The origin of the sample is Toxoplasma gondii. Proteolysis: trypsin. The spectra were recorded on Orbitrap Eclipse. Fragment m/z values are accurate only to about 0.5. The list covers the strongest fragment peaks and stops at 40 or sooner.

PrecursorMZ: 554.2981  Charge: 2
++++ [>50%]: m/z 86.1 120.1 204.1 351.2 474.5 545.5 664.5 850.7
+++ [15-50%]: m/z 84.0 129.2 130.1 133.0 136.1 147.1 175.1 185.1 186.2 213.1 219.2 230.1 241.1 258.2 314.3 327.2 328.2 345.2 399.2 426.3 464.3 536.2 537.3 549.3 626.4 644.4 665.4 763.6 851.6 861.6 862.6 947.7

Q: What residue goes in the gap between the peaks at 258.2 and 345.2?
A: The two peaks differ by 87.0; this matches serine (S), residue mass 87.0.

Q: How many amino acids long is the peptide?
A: Number of residues: 10.

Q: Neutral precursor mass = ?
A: Result 1106.582 Da; calc: (m/z − 1.00728) × 2.

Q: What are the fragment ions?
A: 86.1: L/I immonium | 120.1: F immonium | 129.2: y1-H2O | 133.0: a1 | 147.1: y1 | 186.2: y2-H2O | 204.1: y2 | 230.1: a2 | 258.2: b2 | 327.2: b3-H2O | 345.2: b3 | 351.2: y3 | 426.3: b4-H2O | 464.3: y4 | 474.5: y9^2+ | 545.5: p-H2O^2+ | 626.4: b6-H2O | 644.4: b6 | 664.5: y6 | 665.4: y6 isotope | 763.6: y7 | 850.7: y8 | 851.6: y8 isotope | 947.7: y9

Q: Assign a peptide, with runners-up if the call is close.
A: C[Carbamidomethyl]PSVSLLFGK - high, 99%

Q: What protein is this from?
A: Uncharacterized protein (TGME49_245450, A0A125YKF9), residues 9 to 18.

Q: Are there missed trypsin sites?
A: No missed cleavages.

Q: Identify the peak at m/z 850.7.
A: At m/z 850.7 the ion is y8, which denotes the last 8 residues (SVSLLFGK), charge 1+.